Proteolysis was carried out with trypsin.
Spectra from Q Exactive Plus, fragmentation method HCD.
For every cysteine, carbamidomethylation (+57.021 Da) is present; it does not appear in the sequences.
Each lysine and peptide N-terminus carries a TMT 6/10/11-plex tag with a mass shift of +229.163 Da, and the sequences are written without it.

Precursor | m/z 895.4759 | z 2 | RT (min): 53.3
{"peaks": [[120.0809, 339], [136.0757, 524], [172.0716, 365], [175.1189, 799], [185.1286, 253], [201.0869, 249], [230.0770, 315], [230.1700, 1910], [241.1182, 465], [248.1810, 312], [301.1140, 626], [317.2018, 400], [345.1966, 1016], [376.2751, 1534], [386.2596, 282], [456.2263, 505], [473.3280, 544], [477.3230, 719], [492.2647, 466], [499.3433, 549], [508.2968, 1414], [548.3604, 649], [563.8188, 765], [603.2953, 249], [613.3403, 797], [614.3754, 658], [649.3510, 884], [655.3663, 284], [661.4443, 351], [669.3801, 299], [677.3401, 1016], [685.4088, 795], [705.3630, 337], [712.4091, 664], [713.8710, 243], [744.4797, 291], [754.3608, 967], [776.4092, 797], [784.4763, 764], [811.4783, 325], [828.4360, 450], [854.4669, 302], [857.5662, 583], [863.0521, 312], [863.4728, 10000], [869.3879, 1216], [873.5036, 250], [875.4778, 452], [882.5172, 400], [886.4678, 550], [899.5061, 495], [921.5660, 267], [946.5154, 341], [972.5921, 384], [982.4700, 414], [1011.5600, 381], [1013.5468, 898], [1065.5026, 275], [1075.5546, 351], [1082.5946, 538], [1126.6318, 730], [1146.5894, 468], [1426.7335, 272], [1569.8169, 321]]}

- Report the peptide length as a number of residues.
  Its length is 11 residues.

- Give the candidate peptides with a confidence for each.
  DFFDDLM(ox)LATK, probability 99%

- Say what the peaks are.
  120.08 immonium F | 230.17 intact tag | 317.20 a1 | 345.20 b1 | 376.28 y1 | 477.32 y2 | 492.26 b2 | 548.36 y3 | 661.44 y4 | 744.48 y5-CH4SO | 754.36 b4 | 857.57 y6-CH4SO | 863.47 precursor-CH4SO++ | 869.39 b5 | 886.47 precursor-H2O++ | 921.57 y6 | 972.59 y7-CH4SO | 982.47 b6 | 1065.50 b7-CH4SO

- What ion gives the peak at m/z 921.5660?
  For m/z 921.5660, the assignment is y6: the last 6 residues (LMLATK), charge 1+.

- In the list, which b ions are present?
  b1, b2, b4, b5 and b6.